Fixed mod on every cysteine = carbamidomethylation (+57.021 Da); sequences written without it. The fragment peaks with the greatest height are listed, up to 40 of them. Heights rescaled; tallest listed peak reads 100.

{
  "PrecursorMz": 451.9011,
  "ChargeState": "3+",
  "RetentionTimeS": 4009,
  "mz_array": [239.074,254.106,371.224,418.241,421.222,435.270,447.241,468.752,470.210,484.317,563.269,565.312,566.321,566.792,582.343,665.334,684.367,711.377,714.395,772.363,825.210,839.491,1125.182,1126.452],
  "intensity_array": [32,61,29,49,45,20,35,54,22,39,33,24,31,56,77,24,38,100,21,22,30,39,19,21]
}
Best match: WDVNKEFFLR (confidence 90%)
Chemical formula: C65H92N16O16
Calculated monoisotopic mass: 1352.6877 Da
Explained intensity: 42%
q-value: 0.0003
From protein: SusC-like TonB-dependent receptor (Fjoh_3945, A5FCW4)
Protein's organism: Flavobacterium johnsoniae
Observed mass: 1352.681 Da
Residues whose order the peaks leave open: W1-N4, F8-R10
Labelled peaks: y3-NH3 418.241; y3 435.270; y7-NH3^2 468.752; y4-NH3 565.312; y4 582.343; y5 711.377; b6 772.363; y6 839.491

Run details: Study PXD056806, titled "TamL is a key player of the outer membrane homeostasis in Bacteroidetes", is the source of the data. Taxonomy: Flavobacterium johnsoniae. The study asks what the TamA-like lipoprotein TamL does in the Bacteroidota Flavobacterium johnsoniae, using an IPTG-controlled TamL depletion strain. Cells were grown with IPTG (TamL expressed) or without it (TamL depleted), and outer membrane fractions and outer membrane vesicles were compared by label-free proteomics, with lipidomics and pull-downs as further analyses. The sample: medium: CYE medium. Digestion: trypsin. Acquired on timsTOF Pro.